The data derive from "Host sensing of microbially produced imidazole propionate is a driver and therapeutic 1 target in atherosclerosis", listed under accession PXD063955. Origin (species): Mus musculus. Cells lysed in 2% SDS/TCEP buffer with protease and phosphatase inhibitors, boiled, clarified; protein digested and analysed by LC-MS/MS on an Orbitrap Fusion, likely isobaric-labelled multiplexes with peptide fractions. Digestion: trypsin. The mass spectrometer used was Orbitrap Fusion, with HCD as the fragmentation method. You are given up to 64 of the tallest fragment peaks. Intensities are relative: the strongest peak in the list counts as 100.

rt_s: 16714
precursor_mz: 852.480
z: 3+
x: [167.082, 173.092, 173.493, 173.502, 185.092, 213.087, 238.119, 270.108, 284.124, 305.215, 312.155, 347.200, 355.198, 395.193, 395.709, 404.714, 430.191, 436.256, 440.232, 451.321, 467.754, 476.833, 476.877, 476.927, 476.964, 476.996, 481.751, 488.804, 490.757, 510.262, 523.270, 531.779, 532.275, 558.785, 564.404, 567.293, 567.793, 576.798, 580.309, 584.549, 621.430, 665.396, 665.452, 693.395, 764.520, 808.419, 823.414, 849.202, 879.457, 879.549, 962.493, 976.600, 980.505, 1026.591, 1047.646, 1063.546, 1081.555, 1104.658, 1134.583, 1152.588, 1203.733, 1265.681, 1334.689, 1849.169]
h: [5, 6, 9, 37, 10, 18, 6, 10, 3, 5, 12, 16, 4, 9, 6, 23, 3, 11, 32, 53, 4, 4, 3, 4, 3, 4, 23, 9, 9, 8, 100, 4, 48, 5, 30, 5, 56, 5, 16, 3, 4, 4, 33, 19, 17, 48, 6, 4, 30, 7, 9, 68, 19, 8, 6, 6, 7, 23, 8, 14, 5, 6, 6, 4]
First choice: (tmtpro)-MSGIDATTALSVGAPDVTLK(tmtpro) (99%)
Intensity explained: 52%; Bond coverage: 18 of 19; Source protein: AHNAK nucleoprotein (Ahnak, E9Q616); Location: 5127-5146; Taxon: Mus musculus; Precursor neutral mass: 2554.418 Da; Order not shown by the fragments: S2-G3
What each peak is: 173.092 internal AT | 185.092 internal PD-CO | 213.087 internal PD | 284.124 internal APD | 305.215 intact tag | 312.155 internal PDV | 436.256 b1 | 451.321 y1 | 488.804 y6^2 | 564.404 y2 | 580.309 b3 | 665.396 a4 | 665.452 y3 | 693.395 b4 | 764.520 y4 | 808.419 b5 | 879.457 b6 | 879.549 y5 | 962.493 b7-H2O | 976.600 y6 | 980.505 b7 | 1047.646 y7 | 1063.546 b8-H2O | 1081.555 b8 | 1104.658 y8 | 1134.583 b9-H2O | 1152.588 b9 | 1203.733 y9 | 1265.681 b10 | 1334.689 b11-H2O